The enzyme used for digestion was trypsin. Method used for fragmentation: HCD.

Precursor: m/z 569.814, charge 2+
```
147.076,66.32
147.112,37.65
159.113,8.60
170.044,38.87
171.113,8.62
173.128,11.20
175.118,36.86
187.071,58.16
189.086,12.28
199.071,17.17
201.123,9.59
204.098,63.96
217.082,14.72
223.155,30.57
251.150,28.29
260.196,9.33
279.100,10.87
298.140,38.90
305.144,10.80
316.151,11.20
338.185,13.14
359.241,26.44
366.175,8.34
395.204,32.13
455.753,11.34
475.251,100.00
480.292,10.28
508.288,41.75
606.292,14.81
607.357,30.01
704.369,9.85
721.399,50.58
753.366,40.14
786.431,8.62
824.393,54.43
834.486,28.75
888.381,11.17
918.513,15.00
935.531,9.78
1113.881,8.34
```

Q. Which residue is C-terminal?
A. Q, glutamine.

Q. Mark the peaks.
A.
- 147.076: y1
- 204.098: y2
- 305.144: y3
- 395.204: b4
- 508.288: b5
- 607.357: b6
- 721.399: b7
- 834.486: b8
- 935.531: b9
- 187.071: y2-NH3
- 704.369: b7-NH3
- 918.513: b9-NH3
- 480.292: a5
- 338.185: TVH internal

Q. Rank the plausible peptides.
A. GTVHLVNLTGQ, almost certain

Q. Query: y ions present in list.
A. y1, y2 and y3.

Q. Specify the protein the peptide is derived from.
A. Hemagglutinin/hemolysin-related protein (B9G79_06110, A0A1Z3N6R0, Bdellovibrio bacteriovorus), residues 933 to 943.

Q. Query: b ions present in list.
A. b4, b5, b6, b7, b8 and b9.